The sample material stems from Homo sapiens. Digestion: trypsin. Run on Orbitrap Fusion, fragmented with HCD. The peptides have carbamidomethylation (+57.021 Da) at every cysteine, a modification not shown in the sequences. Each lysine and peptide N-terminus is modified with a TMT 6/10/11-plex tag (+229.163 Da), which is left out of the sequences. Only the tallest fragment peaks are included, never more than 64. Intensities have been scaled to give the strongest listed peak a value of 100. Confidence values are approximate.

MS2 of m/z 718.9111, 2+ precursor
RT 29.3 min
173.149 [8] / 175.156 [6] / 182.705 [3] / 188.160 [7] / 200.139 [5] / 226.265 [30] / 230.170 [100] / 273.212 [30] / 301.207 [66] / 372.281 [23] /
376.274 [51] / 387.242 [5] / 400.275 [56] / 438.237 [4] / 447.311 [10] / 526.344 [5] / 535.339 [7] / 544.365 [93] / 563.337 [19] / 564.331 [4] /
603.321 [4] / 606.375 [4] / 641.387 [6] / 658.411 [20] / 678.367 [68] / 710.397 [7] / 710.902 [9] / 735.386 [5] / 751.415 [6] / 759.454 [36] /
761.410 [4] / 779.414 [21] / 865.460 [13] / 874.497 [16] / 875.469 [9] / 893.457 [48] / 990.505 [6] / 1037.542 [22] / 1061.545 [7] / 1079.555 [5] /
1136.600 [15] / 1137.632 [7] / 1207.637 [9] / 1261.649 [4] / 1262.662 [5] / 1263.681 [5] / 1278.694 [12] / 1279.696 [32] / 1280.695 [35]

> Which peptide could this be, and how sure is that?
* AVYDTNPAK - 99%

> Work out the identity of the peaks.
cleaved tag (230.170), a1 (273.212), b1 (301.207), a2 (372.281), y1 (376.274), b2 (400.275), y2 (447.311), a3 (535.339), y3 (544.365), b3 (563.337), y4-NH3 (641.387), y4 (658.411), b4 (678.367), p-NH3²⁺ (710.397), p-NH3²⁺ isotope (710.902), a5 (751.415), y5 (759.454), b5-H2O (761.410), b5 (779.414), a6 (865.460), b6 (893.457), b7 (990.505), y7 (1037.542), b8 (1061.545), y8 (1136.600)

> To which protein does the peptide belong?
Glycolipid transfer protein (GLTP, Q9NZD2), residues 58 to 66.